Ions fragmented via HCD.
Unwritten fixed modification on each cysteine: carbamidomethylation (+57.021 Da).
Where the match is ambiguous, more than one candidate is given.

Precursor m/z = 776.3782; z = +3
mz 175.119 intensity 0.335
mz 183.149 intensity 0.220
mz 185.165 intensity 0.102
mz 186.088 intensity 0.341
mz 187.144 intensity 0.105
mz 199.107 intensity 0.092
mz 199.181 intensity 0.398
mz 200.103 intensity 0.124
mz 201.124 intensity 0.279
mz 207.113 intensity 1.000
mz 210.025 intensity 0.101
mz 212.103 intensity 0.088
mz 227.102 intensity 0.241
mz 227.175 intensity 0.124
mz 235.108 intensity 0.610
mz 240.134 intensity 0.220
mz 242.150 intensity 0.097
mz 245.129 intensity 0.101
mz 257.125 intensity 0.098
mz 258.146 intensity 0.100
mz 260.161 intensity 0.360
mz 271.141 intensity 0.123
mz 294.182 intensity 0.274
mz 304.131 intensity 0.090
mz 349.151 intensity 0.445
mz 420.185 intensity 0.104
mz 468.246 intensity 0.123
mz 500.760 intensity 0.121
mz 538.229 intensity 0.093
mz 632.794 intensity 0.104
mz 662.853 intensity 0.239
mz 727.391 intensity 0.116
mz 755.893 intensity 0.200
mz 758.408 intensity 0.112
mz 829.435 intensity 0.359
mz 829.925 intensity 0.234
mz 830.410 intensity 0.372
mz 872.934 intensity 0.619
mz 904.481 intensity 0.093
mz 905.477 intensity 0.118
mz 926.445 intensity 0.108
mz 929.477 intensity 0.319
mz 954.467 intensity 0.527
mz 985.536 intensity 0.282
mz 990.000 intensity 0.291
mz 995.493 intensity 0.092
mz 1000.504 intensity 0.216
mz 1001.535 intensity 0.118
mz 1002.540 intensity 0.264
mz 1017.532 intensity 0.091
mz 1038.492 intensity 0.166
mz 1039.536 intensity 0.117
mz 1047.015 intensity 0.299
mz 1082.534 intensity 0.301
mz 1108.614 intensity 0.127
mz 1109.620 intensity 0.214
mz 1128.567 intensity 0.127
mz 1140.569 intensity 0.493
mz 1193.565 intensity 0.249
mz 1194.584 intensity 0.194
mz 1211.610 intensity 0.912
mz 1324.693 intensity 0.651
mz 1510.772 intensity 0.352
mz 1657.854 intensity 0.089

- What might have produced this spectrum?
  - YANAYSFWLATIERSEMFK	secure, 99%

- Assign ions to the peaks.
  y2 = 294.182; y7 = 926.445; y8 = 1039.536; y9 = 1140.569; y10 = 1211.610; y11 = 1324.693; y11²⁺ = 662.853; y12 = 1510.772; y12²⁺ = 755.893; y13 = 1657.854; y13²⁺ = 829.435; y14²⁺ = 872.934; y15²⁺ = 954.467; y16²⁺ = 990.000; y17²⁺ = 1047.015; y18²⁺ = 1082.534; b2 = 235.108; b3 = 349.151; b4 = 420.185; y10-NH3 = 1194.584; y17-NH3²⁺ = 1038.492; a2 = 207.113; internal AN = 186.088; internal ANA = 257.125

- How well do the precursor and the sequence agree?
  Since the calculated m/z is 776.3770, the error works out to +1.5 ppm.